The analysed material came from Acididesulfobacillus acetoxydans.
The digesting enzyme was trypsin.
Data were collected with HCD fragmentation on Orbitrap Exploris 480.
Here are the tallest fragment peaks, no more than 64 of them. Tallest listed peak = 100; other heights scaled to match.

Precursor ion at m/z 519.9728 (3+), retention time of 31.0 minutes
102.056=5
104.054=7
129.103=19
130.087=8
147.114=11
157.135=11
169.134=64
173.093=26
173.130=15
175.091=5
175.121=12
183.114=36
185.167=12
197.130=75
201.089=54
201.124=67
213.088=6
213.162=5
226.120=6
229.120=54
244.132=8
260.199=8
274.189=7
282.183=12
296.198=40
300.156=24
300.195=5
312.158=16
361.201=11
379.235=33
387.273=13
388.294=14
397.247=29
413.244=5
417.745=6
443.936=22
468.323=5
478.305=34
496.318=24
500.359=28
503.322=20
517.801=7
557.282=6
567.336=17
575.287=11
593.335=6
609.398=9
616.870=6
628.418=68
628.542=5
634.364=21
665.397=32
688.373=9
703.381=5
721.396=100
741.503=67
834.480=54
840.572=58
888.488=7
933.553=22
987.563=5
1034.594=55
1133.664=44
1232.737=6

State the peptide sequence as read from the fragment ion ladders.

Neutral precursor mass: 1556.897 Da, from m/z 519.9728 at charge 3+.

y series, C-terminal residue first, counted from water plus a proton (19.018):
y1 147.114: +128.096 = K
y2 260.199: +113.085 = L/I
y3 388.294: +128.095 = K
y4 503.322: +115.028 = D
y5 634.364: +131.042 = M
y6 721.396: +87.032 = S
y7 834.480: +113.084 = L/I
y8 933.553: +99.073 = V
y9 1034.594: +101.041 = T
y10 1133.664: +99.070 = V
y11 1232.737: +99.073 = V
Final y -> MH+: 325.17 = a gap of unknown composition

Combined: <gap 325.17>VVTVLSMDKLK. These steps give only the mass of each gap. Any L could be I.

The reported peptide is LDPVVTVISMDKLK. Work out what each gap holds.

LDP accounts for the 325.17 gap (calc. 325.164).
The whole peptide comes to 1556.885 Da, against 1556.897 measured.

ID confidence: 0.99
What each peak is: 104.05 -> imm(M), 129.10 -> y1-18, 130.09 -> y1-17, 147.11 -> y1, 201.12 -> a2, 229.12 -> b2, 260.20 -> y2, 282.18 -> internal VVT-18, 296.20 -> internal PVV, 300.20 -> internal VVT, 312.16 -> internal DPV, 361.20 -> y6^2+, 388.29 -> y3, 397.25 -> internal PVVT, 417.75 -> y7^2+, 443.94 -> y12^3+, 496.32 -> internal PVVTV, 503.32 -> y4, 517.80 -> y9^2+, 567.34 -> y10^2+, 609.40 -> internal PVVTVI, 616.87 -> y11^2+, 634.36 -> y5, 665.40 -> y12^2+, 703.38 -> y6-18, 721.40 -> y6, 834.48 -> y7, 933.55 -> y8, 1034.59 -> y9, 1133.66 -> y10, 1232.74 -> y11
Likely interfering peptide: AEVLQILVR (2+, m/z 520.83): 175.12 -> y1, 201.09 -> b2, 274.19 -> y2, 300.16 -> b3, 387.27 -> y3, 413.24 -> b4, 500.36 -> y4, 628.42 -> y5, 741.50 -> y6, 840.57 -> y7